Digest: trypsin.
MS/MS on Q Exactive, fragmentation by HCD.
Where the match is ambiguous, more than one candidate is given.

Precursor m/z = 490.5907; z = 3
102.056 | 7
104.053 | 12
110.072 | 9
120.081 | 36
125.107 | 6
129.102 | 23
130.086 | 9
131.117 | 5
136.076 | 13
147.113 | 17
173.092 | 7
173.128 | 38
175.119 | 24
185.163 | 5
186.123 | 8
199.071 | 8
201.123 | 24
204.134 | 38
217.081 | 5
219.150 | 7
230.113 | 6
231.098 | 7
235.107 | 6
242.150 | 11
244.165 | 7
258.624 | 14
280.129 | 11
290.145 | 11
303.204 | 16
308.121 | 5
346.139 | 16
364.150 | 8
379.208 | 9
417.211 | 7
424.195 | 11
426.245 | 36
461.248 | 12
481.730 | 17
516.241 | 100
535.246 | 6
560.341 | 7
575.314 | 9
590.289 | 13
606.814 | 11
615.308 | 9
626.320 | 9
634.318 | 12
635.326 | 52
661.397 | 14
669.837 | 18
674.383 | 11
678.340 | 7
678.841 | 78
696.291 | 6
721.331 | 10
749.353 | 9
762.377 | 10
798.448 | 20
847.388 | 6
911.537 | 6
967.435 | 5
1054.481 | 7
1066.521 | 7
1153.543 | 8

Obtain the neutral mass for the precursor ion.
It is 1468.750 Da, since (m/z − 1.00728) × 3 gives that value.

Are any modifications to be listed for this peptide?
Yes, record deamidation on Q6.

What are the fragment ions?
678.841: y14++
635.326: y13++
173.128: a2
204.134: y2
201.123: b2
129.102: y1-H2O
798.448: y8
669.837: y14-H2O++
147.113: y1
303.204: y3
606.814: y12++
110.072: immonium H
130.086: y1-NH3
626.320: y13-H2O++
186.123: y2-H2O
560.341: y6
911.537: y9

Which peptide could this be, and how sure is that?
LSGGDQ[Deamidated]LHTGTVVGK - strong, 95%

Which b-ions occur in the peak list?
b2.